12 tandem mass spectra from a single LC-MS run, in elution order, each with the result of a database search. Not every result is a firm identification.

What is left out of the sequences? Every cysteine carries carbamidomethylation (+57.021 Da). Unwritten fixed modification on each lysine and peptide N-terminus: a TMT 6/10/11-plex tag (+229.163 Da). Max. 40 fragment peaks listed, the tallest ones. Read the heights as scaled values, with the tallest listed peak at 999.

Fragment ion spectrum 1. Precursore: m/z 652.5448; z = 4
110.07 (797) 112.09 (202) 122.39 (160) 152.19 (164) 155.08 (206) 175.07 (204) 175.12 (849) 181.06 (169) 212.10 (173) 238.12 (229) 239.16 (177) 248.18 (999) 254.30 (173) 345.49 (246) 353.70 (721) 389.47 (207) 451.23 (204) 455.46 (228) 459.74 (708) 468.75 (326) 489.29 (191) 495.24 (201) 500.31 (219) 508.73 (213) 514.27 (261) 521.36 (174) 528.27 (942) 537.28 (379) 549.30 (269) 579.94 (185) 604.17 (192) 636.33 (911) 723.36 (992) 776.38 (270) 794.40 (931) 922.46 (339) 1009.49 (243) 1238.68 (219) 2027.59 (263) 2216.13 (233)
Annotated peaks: Imm-H = 110.07, Imm-R-NH3 = 112.09, int(PG) = 155.08, int(SS) = 175.07, y1 = 175.12, b4-H3PO4²⁺ = 353.70, b6-H3PO4²⁺ = 459.74, b2 = 500.31, b6²⁺ = 508.73, b7-H3PO4²⁺ = 528.27, y5 = 549.30, y6 = 636.33, y7 = 723.36, y8-H2O = 776.38, y8 = 794.40, y9 = 922.46, y10 = 1009.49
Interpretation: NRHS[Phospho]PDHPGM[Oxidation]GSSQASSSSSLR (confidence 99%)
Calculated monoisotopic mass: 2606.1496 Da
Explained intensity: 61%

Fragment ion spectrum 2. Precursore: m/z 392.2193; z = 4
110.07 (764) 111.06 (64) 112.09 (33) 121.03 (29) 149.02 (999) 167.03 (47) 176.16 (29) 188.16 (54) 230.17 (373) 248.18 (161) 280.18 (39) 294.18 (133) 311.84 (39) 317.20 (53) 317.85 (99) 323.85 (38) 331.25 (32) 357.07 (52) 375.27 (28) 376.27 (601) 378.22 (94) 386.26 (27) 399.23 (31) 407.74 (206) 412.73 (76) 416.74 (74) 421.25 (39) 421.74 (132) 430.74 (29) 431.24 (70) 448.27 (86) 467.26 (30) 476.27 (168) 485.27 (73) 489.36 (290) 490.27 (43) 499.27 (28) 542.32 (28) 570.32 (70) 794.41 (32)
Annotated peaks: Imm-H = 110.07, Imm-R-NH3 = 112.09, cleaved tag = 230.17, b3²⁺ = 294.18, b1 = 317.20, y1 = 376.27, b5-H3PO4²⁺ = 378.22, b6-H3PO4²⁺ = 421.74, b2 = 431.24, y2 = 489.36, y6²⁺ = 490.27, b3-NH3 = 570.32
Interpretation: SNRVS[Phospho]SHLK (confidence 85%); or SNRVSS[Phospho]HLK (confidence 10%)
Calculated monoisotopic mass: 1564.8492 Da
Explained intensity: 50%

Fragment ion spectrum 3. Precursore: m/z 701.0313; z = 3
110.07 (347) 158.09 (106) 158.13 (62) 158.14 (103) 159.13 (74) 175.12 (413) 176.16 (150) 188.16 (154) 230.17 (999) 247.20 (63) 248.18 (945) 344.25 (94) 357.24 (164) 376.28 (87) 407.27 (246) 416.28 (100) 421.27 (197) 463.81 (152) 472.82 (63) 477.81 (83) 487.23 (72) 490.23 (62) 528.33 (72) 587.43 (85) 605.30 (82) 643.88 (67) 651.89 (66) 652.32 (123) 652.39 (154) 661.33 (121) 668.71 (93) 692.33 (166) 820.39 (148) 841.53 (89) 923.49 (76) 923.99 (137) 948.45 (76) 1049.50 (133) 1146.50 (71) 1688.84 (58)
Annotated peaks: y1-NH3 = 158.09, y1 = 175.12, cleaved tag = 230.17, b3-H3PO4²⁺ = 357.24, b4-H3PO4²⁺ = 421.27, b5-H3PO4²⁺ = 477.81, y4-NH3 = 487.23, b6-H3PO4²⁺ = 528.33, b1 = 587.43, y5 = 605.30, y6 = 692.33, y7 = 820.39, b4-H3PO4 = 841.53, y8 = 948.45, y9 = 1049.50
Interpretation: KGS[Phospho]QITQQSTNQSR (confidence 99%)
Calculated monoisotopic mass: 2100.0730 Da
Explained intensity: 44%

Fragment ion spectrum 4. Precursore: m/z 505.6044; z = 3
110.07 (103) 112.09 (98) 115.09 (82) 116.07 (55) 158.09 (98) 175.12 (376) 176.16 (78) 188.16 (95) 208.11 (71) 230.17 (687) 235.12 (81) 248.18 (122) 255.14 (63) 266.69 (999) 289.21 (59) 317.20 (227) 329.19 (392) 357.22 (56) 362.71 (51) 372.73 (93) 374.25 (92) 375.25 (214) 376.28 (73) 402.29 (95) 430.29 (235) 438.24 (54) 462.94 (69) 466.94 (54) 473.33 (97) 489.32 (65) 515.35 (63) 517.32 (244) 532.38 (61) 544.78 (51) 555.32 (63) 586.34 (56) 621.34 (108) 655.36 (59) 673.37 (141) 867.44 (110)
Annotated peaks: Imm-R-NH3 = 112.09, y1-NH3 = 158.09, y1 = 175.12, cleaved tag = 230.17, y2²⁺ = 266.69, a1 = 289.21, b1 = 317.20, y4²⁺ = 372.73, a2 = 402.29, b2 = 430.29, a3 = 489.32, y2-NH3 = 515.35, b3 = 517.32, y2 = 532.38, b4-H2O = 586.34, b5-H3PO4 = 673.37
Interpretation: SLSSS[Phospho]PDKR (confidence 70%); or SLSS[Phospho]SPDKR (confidence 30%)

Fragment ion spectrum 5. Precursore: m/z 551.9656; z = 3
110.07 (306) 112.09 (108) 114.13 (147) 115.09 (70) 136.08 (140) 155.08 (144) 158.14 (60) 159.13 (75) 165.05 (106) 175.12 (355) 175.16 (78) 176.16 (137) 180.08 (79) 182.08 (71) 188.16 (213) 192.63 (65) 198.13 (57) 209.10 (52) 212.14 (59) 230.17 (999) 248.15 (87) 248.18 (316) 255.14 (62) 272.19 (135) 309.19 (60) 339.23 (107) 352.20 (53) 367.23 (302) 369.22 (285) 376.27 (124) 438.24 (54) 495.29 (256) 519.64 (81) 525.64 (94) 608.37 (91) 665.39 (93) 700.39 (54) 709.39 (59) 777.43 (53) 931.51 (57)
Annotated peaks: Imm-H = 110.07, Imm-R-NH3 = 112.09, y1 = 175.12, cleaved tag = 230.17, b2²⁺ = 248.15, y2-NH3 = 255.14, a1 = 339.23, y3-NH3 = 352.20, b1 = 367.23, y3 = 369.22, y4-H3PO4 = 438.24, b2 = 495.29, b3 = 608.37, b4 = 665.39
Interpretation: HQLGPSLRS[Phospho]PPR (confidence 95%)
Calculated monoisotopic mass: 1652.8715 Da
Explained intensity: 55%

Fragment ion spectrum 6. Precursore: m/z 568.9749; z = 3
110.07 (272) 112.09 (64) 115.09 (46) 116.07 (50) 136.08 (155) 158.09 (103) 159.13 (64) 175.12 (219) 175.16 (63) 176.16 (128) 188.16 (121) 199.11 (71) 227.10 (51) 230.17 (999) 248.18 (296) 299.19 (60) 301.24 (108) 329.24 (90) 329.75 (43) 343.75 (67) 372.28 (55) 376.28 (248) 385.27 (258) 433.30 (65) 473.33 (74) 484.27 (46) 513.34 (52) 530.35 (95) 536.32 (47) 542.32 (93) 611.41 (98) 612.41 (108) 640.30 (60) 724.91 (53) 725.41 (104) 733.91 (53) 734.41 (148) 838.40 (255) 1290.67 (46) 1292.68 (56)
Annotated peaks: Imm-R-NH3 = 112.09, Imm-Y = 136.08, y1-NH3 = 158.09, y1 = 175.12, cleaved tag = 230.17, a1 = 301.24, b1 = 329.24, b2²⁺ = 343.75, b3-H3PO4²⁺ = 385.27, prec-H3PO4³⁺ = 536.32, y5 = 640.30, y7 = 838.40
Interpretation: VKT[Phospho]PTSQSYR (confidence 99%)
Calculated monoisotopic mass: 1703.9013 Da
Explained intensity: 48%

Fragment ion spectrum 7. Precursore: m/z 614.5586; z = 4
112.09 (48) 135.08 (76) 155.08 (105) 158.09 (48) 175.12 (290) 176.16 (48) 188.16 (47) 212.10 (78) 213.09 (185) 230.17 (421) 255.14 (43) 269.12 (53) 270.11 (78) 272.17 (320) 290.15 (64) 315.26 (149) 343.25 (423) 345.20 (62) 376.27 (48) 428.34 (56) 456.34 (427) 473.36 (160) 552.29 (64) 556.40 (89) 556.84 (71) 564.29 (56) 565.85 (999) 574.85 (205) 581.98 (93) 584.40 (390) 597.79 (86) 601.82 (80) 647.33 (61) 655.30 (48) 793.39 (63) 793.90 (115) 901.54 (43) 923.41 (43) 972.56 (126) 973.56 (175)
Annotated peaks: Imm-R-NH3 = 112.09, int(PG) = 155.08, y1-NH3 = 158.09, y1 = 175.12, int(PGG) = 212.10, int(PD) = 213.09, cleaved tag = 230.17, y2-NH3 = 255.14, int(PGGG) = 269.12, int(GPD) = 270.11, y2 = 272.17, a1 = 315.26, b1 = 343.25, a2 = 428.34, b2 = 456.34, a3 = 556.40, b3 = 584.40, y12-H3PO4²⁺ = 597.79, y13-H3PO4²⁺ = 647.33, y6-H3PO4 = 655.30
Interpretation: LLQPGGGPDVGTGAPRPGCS[Phospho]PR (confidence 85%)
Calculated monoisotopic mass: 2454.2042 Da
Explained intensity: 56%

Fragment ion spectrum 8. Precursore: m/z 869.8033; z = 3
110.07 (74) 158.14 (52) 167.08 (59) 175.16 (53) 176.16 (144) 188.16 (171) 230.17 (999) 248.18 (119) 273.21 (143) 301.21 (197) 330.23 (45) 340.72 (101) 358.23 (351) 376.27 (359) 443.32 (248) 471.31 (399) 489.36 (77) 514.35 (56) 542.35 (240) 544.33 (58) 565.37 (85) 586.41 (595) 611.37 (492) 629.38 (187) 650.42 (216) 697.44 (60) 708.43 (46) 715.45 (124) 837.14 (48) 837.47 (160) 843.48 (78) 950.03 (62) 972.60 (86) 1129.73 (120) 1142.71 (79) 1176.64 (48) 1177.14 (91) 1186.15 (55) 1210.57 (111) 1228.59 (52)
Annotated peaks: cleaved tag = 230.17, a1 = 273.21, b1 = 301.21, a2 = 330.23, b2 = 358.23, y1 = 376.27, a3 = 443.32, b3 = 471.31, y2 = 489.36, a4 = 514.35, b4 = 542.35, int(GKE) = 544.33, y6²⁺ = 565.37, y3 = 586.41, b5-H3PO4 = 611.37, y8²⁺ = 650.42, y4-H2O = 697.44, b6-H3PO4 = 708.43, y4 = 715.45, prec-H3PO4³⁺ = 837.14, b7-H3PO4 = 837.47, y13²⁺ = 950.03, y6 = 1129.73, b10-H3PO4 = 1210.57
Interpretation: AGLAS[Phospho]PEEEDAVGKEPLK (confidence 99%)
Calculated monoisotopic mass: 2606.3813 Da
Explained intensity: 78%

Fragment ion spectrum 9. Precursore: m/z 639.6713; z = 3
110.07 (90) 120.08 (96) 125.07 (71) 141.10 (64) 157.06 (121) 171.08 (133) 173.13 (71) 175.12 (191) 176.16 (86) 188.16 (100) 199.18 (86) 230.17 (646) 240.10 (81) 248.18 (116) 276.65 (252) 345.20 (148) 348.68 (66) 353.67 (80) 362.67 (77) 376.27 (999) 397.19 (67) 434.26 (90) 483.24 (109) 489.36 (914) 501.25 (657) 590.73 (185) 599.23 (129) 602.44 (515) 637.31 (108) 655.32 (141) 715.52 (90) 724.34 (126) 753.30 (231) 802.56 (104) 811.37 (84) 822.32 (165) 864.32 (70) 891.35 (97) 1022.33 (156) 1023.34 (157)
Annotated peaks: cleaved tag = 230.17, b1 = 345.20, y1 = 376.27, y2 = 489.36, b3-H3PO4 = 501.25, b3 = 599.23, y3 = 602.44, b5-H3PO4 = 655.32, y4 = 715.52, b5 = 753.30, y5 = 802.56, b6-H2O = 822.32
Interpretation: DSS[Phospho]PGSSSTSLLIK (confidence 75%); or DS[Phospho]SPGSSSTSLLIK (confidence 20%)

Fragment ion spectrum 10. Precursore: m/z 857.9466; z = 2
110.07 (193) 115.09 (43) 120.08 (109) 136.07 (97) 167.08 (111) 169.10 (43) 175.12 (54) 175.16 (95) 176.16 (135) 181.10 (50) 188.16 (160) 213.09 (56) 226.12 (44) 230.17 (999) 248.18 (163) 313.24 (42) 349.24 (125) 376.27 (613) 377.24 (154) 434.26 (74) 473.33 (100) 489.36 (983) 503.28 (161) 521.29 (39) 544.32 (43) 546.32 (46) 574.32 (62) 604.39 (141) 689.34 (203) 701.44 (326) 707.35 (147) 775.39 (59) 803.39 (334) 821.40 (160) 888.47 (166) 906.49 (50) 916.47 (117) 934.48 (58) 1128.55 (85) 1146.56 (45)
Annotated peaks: cleaved tag = 230.17, y1 = 376.27, y2 = 489.36, y4-H3PO4 = 701.44, b5 = 803.39, b6 = 916.47, b8-H3PO4 = 1128.55
Interpretation: SLEEDLET[Phospho]LK (confidence 90%)
Calculated monoisotopic mass: 1713.8843 Da
Explained intensity: 52%

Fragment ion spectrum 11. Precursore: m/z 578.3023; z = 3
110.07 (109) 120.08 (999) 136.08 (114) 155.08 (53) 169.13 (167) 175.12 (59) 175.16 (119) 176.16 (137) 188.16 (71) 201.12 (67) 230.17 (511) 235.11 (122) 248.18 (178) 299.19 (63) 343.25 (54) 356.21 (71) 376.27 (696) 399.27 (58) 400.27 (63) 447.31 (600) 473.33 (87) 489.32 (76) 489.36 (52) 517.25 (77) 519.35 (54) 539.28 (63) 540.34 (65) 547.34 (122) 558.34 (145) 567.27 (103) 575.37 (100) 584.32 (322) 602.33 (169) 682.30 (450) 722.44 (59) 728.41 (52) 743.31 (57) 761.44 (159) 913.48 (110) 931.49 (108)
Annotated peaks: Imm-F = 120.08, cleaved tag = 230.17, b2-H3PO4 = 356.21, y1 = 376.27, y2 = 447.31, a3 = 539.28, y3-NH3 = 558.34, b3 = 567.27, y3 = 575.37, b4-H3PO4 = 584.32, b4 = 682.30, y4 = 722.44, b7-H3PO4 = 913.48
Interpretation: S[Phospho]GIDITDFQAK (confidence 99%)
Calculated monoisotopic mass: 1731.8850 Da
Explained intensity: 63%

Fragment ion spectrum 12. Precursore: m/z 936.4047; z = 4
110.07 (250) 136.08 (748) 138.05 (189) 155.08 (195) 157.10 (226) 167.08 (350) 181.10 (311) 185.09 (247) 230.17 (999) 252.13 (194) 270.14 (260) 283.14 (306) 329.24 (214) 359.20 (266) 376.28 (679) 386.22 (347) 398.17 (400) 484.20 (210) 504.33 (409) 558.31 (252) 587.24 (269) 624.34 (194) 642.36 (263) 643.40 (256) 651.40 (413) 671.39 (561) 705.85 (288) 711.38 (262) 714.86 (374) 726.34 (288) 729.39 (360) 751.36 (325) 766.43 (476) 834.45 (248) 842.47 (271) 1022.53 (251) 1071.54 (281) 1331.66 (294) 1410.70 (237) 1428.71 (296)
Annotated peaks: Imm-H = 110.07, cleaved tag = 230.17, b1 = 329.24, y1 = 376.28, y2 = 504.33, y3 = 651.40, y10²⁺ = 705.85, y4 = 766.43, y10 = 1410.70
Interpretation: VLS[Phospho]GNCNHQEGTS[Phospho]SDDELPSAEM[Oxidation]IDFQK (confidence 20%); or VLS[Phospho]GNCNHQEGTSS[Phospho]DDELPSAEM[Oxidation]IDFQK (confidence 20%); or VLS[Phospho]GNCNHQEGT[Phospho]SSDDELPSAEM[Oxidation]IDFQK (confidence 15%)

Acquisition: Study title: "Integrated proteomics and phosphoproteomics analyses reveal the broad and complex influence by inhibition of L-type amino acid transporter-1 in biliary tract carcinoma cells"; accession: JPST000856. The sample was taken from Homo sapiens. Conditions of this sample: strain: KKU-100; material: biliary tract cancer cells; extract: IMAC phosphopeptide enrichment. Proteins were proteolysed with trypsin. MS/MS acquired on Q Exactive.